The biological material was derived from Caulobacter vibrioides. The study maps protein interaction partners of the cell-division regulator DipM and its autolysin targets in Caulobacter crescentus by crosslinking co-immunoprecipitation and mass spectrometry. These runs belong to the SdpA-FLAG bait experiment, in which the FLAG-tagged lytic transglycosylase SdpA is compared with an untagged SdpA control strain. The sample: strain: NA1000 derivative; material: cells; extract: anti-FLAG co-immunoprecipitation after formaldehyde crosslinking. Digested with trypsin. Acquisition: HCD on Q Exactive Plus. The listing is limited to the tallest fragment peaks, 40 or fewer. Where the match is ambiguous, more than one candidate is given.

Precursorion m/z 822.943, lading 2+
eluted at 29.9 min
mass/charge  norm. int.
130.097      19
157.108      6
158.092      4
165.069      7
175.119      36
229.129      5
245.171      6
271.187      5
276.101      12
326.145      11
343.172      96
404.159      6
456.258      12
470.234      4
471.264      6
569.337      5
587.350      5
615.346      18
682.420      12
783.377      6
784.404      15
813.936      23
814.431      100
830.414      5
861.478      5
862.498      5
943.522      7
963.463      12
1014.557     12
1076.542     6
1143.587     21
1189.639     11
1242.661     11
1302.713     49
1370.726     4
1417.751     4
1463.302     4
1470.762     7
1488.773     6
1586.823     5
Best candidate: no peptide assigned